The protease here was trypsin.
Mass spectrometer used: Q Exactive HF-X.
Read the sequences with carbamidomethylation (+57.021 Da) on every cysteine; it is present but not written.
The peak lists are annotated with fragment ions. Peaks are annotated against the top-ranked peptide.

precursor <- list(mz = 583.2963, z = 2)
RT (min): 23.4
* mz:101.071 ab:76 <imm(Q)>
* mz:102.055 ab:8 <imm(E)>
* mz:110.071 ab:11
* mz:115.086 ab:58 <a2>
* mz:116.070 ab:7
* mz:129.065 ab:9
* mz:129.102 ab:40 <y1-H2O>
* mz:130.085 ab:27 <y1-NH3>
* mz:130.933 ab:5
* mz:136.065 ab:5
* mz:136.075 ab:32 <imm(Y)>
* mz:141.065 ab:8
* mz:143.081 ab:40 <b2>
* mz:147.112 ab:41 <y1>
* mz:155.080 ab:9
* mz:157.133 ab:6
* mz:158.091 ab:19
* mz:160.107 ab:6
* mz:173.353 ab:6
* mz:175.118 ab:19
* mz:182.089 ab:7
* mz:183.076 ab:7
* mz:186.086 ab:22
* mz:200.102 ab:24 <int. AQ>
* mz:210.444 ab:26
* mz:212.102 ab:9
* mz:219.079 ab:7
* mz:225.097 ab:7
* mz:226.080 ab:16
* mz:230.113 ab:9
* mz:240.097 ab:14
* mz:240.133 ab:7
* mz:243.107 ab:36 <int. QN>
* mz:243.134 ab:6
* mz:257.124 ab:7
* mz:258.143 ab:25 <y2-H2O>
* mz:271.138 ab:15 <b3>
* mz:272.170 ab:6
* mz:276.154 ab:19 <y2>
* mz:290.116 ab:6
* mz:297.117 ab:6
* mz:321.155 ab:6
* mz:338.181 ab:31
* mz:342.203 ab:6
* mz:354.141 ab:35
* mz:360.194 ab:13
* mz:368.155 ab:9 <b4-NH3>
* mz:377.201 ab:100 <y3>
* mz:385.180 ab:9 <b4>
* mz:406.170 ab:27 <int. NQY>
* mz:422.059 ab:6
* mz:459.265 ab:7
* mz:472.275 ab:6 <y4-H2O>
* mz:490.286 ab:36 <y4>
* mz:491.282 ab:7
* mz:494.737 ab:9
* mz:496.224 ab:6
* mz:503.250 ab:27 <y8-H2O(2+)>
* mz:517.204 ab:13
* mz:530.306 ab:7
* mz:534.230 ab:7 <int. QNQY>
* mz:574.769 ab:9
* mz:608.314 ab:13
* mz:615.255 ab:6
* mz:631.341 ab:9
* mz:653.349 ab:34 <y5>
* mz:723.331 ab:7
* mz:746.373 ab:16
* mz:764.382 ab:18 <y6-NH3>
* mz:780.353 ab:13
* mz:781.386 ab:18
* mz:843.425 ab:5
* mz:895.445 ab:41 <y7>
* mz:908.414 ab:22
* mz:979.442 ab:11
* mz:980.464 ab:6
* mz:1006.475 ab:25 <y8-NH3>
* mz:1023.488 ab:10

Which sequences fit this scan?
AAQNQYITEK [99%]

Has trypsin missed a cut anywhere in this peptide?
Zero missed sites.

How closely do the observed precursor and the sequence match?
The error is +0.5 ppm relative to the theoretical m/z of 583.2960.

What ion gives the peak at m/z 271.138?
The ion b3 accounts for m/z 271.138: the first 3 residues (AAQ), charge 1+.